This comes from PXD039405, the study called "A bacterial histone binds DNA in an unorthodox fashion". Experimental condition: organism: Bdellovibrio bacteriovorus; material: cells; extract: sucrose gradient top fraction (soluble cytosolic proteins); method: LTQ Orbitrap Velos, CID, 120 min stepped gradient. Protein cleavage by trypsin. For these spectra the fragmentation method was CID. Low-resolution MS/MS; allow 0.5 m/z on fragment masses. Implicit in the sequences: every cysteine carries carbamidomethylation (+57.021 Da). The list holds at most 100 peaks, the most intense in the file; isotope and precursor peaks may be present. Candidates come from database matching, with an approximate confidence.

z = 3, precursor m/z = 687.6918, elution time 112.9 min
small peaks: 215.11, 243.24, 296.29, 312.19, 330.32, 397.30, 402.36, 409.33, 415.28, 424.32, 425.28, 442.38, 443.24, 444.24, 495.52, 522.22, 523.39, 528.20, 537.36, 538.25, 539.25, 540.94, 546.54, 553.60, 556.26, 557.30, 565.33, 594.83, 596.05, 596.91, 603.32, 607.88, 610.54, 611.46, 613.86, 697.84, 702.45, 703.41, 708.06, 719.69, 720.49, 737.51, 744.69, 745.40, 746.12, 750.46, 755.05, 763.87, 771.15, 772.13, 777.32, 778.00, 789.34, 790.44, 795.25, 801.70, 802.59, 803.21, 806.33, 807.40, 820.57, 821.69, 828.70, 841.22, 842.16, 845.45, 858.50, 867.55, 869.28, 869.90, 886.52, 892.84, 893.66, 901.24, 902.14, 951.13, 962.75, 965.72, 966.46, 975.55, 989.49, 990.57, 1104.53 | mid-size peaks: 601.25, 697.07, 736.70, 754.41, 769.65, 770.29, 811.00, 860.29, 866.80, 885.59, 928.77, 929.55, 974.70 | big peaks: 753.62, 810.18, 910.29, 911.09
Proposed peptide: IESLIINSSDSLSHYNLR [near certain, 99%]
Mods: none | Precursor error: -0.1 ppm | Backbone bonds with an ion: 7 of 17 | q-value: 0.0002 | Species: Bdellovibrio bacteriovorus | Neutral mass: 2060.054 Da | Residues whose order the peaks leave open: N7-L12, S13-R18
Peaks accounted for:
| m/z | ion |
|---|---|
| 910.29 | y16²⁺ |
| 753.62 | y13²⁺ |
| 810.18 | y14²⁺ |
| 601.25 | y16-H2O³⁺ |
| 866.80 | y15²⁺ |
| 697.07 | y12²⁺ |
| 974.70 | y17²⁺ |
| 556.26 | b5 |
| 425.28 | b4-H2O |
| 538.25 | b5-H2O |
| 789.34 | y6 |
| 443.24 | b4 |
| 243.24 | b2 |
| 790.44 | y6 iso1 |
| 557.30 | b5 iso1 |
| 539.25 | b5-H2O iso1 |
| 444.24 | b4 iso1 |